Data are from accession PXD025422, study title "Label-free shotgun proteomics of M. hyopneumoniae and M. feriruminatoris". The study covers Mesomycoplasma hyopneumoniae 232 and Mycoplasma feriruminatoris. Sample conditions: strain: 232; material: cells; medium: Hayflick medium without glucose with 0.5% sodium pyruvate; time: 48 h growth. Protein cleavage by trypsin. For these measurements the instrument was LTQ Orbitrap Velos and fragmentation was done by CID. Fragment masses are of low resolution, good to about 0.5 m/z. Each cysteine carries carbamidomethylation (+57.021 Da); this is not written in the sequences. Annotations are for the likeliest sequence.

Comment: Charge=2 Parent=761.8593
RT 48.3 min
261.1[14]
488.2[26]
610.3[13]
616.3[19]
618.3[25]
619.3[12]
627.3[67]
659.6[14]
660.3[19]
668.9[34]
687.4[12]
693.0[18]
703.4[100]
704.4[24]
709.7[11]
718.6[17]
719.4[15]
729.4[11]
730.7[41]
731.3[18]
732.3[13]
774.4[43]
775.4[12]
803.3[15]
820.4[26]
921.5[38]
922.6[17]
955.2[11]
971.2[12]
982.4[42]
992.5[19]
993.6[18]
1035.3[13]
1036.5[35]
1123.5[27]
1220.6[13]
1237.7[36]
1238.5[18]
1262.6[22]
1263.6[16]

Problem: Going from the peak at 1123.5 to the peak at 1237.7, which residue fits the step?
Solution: Taking the difference yields 114.2, in agreement with asparagine (N), residue mass 114.0.

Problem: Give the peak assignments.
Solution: 261.1 [y2+ +NK]; 488.2 [y4+ +NI]; 616.3 [y5+ +Q]; 703.4 [y6+ +S]; 774.4 [y7+ +A]; 921.5 [y8+ +F]; 1036.5 [y9+ +D]; 1123.5 [y10+ +S]; 1237.7 [y11+ +N]; 668.9 [y12++ +V]; 820.4 [b8+]; 1035.3 [b10+ +SQ]; 1262.6 [b12+ +NI]; 1220.6 [y11-NH3+]; 610.3 [y11-H2O++]; 731.3 [b7-H2O+]; 803.3 [b8-NH3+]; 775.4 [y7+ M+1]; 922.6 [y8+ M+1]; 1238.5 [y11+ M+1]; 1263.6 [b12+ M+1]

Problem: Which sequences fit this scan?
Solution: {"DAVNSDFASQNINK": "99%"}

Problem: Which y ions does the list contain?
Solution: y2, y4, y5, y6, y7, y8, y9, y10, y11 and y12.

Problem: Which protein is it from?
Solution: Uncharacterized protein (mhp539, Q600B7, Mesomycoplasma hyopneumoniae), residues 546 to 559.

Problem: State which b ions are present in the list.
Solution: b8, b10 and b12.